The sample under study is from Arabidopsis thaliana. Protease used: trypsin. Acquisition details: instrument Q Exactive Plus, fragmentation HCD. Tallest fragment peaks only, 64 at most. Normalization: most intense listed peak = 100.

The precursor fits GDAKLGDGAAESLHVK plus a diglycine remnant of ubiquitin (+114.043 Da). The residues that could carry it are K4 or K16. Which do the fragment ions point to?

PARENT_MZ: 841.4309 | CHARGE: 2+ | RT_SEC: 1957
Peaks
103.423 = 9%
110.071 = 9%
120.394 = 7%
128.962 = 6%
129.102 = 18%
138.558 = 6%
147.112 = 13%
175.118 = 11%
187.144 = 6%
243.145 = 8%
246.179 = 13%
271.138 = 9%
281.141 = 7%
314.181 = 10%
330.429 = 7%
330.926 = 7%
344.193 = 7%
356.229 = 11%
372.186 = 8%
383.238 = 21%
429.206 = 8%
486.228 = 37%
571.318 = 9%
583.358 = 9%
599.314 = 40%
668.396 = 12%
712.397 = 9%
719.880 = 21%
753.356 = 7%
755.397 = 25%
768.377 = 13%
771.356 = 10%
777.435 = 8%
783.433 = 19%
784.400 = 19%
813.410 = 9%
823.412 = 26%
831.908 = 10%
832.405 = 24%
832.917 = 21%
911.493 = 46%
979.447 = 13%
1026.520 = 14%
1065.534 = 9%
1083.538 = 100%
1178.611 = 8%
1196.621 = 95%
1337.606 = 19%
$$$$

The modification is placed on K4, which gives GDAK(gg)LGDGAAESLHVK. Agreement with y9 at 911.493, y11 at 1083.538 and y12 at 1196.621 is found for K4 but not for K16.

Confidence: 0.99
Annotation: y1 at 147.11; y2 at 246.18; y3 at 383.24; y5 at 583.36; y6 at 712.40; y7 at 783.43; y9 at 911.49; y10 at 1026.52; y11 at 1083.54; y12 at 1196.62; y13^2 at 719.88; y14^2 at 755.40; b4 at 486.23; b5 at 599.31; b7 at 771.36; b15^2 at 768.38; y1-H2O at 129.10; y11-H2O at 1065.53; y12-H2O at 1178.61; b7-H2O at 753.36; a5 at 571.32; parent-NH3^2 at 832.92; internal AK(gg) at 314.18; internal K(gg)L at 356.23; internal DAK(gg) at 429.21; imm. H at 110.07